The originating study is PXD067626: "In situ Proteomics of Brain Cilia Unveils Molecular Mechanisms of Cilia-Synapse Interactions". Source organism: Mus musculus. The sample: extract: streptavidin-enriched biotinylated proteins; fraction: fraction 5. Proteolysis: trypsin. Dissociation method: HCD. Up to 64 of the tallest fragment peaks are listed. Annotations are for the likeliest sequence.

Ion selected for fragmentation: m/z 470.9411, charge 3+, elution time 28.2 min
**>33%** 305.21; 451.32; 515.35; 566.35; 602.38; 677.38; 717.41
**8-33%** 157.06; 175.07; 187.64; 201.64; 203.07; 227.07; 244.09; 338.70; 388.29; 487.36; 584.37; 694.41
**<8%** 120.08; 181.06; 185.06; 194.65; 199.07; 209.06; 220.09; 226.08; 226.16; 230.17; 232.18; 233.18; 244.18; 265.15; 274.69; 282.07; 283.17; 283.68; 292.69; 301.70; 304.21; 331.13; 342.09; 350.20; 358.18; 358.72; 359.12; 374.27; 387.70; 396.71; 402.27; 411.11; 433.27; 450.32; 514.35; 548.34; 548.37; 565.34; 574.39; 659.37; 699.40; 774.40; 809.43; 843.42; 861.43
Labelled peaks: 451.32 = y1+, 226.16 = y1++, 566.35 = y2+, 283.68 = y2++, 694.41 = y3+, 809.43 = y4+, 402.27 = b1+, 515.35 = b2+, 602.38 = b3+, 717.41 = b4+, 548.34 = y2-H2O+, 677.38 = y3-NH3+, 338.70 = y3-H2O++, 396.71 = y4-NH3++, 584.37 = b3-H2O+, 699.40 = b4-H2O+, 374.27 = a1+, 487.36 = a2+, 574.39 = a3+, 175.07 = SD-CO internal, 185.06 = SD-H2O internal, 203.07 = SD internal, 244.09 = DQ internal, 331.13 = SDQ internal, 359.12 = DQD internal, 305.21 = tag ion
What it could be:
1. (+304.21)-PLSDQDK(+304.21) [confident]
PTMs: a TMTpro tag on the N-terminus and a TMTpro tag on K7
Molecular formula: C49[13C]14H105N11[15N]4O20
Neutral mass: 1409.801 Da
Order not shown by the fragments: none